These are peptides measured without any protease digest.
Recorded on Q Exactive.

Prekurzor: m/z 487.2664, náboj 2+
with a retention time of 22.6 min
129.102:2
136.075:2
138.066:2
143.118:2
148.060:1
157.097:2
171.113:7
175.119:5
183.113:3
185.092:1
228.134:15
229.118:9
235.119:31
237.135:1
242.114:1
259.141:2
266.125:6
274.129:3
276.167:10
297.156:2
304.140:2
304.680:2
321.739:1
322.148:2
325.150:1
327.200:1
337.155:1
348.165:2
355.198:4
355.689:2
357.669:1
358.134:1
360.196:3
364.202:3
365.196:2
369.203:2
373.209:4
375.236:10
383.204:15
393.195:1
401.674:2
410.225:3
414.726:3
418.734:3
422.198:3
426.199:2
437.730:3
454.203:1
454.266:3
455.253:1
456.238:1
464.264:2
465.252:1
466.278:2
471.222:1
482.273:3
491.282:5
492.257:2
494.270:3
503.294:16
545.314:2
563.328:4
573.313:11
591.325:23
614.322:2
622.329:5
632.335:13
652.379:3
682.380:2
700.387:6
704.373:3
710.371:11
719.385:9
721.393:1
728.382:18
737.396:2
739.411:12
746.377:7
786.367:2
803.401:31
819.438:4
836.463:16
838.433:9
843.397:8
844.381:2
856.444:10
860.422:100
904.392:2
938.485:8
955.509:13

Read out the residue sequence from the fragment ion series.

Converting the precursor at m/z 487.2664 (2+) to neutral mass gives 972.518 Da.

y ions, from the C-terminus, starting at water plus a proton (19.018):
y? 383.204: +364.186 = an unread stretch
y? 482.273: +99.069 = V
y? 652.379: +170.106 = tentatively A + V, or G + L/I, order unknown
y? 739.411: +87.032 = S
y? 836.463: +97.052 = P
Mass difference, last y ion to MH+: 137.06 = H

b series | from N-terminus | start H+ (1.007):
b2 235.119: +234.112 = tentatively A + Y, or F + S, or H + P, order unknown
b3 322.148: +87.029 = S
b5 492.257: +170.109 = tentatively A + V, or G + L/I, order unknown
b6 591.325: +99.068 = V
b7 728.382: +137.057 = H
b8 856.444: +128.062 = Q
Step from the final b ion to the whole peptide (MH+ - H2O): 99.07 = V

Putting the steps together: HPS[170.109 Da]VHQV. This is not a full sequence.

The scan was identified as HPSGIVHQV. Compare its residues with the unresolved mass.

170.109: GI, 170.106 by calculation
Peptide mass: 972.514 Da (calculated).

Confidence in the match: secure
Ions assigned:
228.134  y2-H2O
229.118  y2-NH3
235.119  b2
242.114  internal PSG
304.140  b3-H2O
322.148  b3
355.198  internal PSGI
355.689  b7-H2O++
365.196  y3-H2O
383.204  y3
410.225  y8-NH3++
418.734  y8++
454.266  internal PSGIV
464.264  y4-H2O
465.252  y4-NH3
482.273  y4
492.257  b5
563.328  a6
573.313  b6-H2O
591.325  b6
652.379  y6
700.387  a7
710.371  b7-H2O
721.393  y7-H2O
728.382  b7
739.411  y7
819.438  y8-NH3
836.463  y8
838.433  b8-H2O
856.444  b8